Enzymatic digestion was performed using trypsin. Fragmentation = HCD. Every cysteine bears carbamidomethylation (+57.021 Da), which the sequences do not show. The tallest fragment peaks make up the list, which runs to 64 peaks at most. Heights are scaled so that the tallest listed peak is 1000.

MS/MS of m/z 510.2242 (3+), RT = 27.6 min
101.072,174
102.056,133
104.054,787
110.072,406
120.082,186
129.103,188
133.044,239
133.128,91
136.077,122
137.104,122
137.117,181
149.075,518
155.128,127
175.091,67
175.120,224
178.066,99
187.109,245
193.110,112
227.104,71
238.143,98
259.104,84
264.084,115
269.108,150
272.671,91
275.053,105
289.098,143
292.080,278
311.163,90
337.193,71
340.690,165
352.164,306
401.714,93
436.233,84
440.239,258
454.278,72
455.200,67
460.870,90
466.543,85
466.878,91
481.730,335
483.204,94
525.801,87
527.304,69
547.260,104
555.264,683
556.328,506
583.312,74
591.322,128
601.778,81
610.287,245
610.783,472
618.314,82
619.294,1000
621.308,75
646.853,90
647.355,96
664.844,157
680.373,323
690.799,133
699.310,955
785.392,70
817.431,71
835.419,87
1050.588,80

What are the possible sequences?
{"MCQFCEEAAARR": "99%"}

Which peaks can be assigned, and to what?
[(101.072, "immonium Q"), (102.056, "immonium E"), (104.054, "immonium M"), (120.082, "immonium F"), (133.044, "immonium C(cam)"), (175.120, "y1"), (264.084, "a2"), (272.671, "y5++"), (289.098, "int(CQ)"), (292.080, "b2"), (337.193, "y6++"), (401.714, "y7++"), (466.543, "y11+++"), (466.878, "y11+++ M+1"), (481.730, "y8++"), (527.304, "y5-NH3"), (555.264, "y9++"), (610.287, "y10-H2O++"), (610.783, "y10-NH3++"), (619.294, "y10++"), (690.799, "y11-NH3++"), (699.310, "y11++"), (785.392, "y7-NH3")]